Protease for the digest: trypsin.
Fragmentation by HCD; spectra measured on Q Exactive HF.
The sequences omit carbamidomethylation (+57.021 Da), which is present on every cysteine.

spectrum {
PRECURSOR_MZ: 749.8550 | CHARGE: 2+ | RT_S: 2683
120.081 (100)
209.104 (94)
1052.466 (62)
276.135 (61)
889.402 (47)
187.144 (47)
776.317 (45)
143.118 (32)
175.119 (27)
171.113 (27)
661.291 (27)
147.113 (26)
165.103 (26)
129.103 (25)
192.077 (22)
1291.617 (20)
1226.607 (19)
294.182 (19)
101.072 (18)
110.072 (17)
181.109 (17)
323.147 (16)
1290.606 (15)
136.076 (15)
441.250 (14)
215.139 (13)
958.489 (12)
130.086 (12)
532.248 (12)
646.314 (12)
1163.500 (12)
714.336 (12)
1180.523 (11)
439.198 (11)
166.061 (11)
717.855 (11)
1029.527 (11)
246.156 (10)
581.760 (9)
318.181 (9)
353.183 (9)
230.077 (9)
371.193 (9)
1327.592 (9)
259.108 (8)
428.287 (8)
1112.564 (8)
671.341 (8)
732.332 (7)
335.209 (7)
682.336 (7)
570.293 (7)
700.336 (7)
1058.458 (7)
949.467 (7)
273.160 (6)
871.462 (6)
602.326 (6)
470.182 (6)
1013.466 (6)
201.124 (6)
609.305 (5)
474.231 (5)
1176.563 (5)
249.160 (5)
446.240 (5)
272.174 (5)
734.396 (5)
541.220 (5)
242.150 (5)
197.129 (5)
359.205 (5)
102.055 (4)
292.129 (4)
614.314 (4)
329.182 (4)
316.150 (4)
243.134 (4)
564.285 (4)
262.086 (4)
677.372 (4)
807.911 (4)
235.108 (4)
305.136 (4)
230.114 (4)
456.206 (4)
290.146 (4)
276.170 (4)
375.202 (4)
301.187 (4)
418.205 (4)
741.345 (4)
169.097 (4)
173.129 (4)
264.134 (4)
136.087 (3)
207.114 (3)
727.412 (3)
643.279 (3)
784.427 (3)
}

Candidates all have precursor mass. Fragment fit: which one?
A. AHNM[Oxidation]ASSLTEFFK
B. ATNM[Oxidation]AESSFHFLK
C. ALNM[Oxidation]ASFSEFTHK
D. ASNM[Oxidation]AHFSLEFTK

Best fit: A
For the b and y ions, the match counts are 17 for A, 2 for B, 2 for C and 4 for D.

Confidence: 99%
Fragment ions: 147.113: y1 | 294.182: y2 | 441.250: y3 | 570.293: y4 | 671.341: y5 | 784.427: y6 | 871.462: y7 | 958.489: y8 | 1029.527: y9 | 1176.563: y10 | 1290.606: y11 | 714.336: y12^2 | 209.104: b2 | 323.147: b3 | 470.182: b4 | 541.220: b5 | 1058.458: b10 | 129.103: y1-18 | 130.086: y1-17 | 276.170: y2-18 | 1112.564: y10-64 | 1226.607: y11-64 | 682.336: y12-64^2 | 305.136: b3-18 | 456.206: b9-18^2 | 181.109: a2 | 717.855: prec-64^2 | 741.345: prec-17^2 | 102.055: imm. E | 110.072: imm. H | 120.081: imm. F | 1291.617: y11+i
Probably mixed in: AVFQYIDENQDR, 2+, precursor 749.35. Ions: 171.113: b2 | 175.119: y1 | 290.146: y2 | 318.181: b3 | 418.205: y3 | 446.240: b4 | 532.248: y4 | 609.305: b5 | 661.291: y5 | 776.317: y6 | 889.402: y7 | 1052.466: y8 | 1180.523: y9 | 1327.592: y10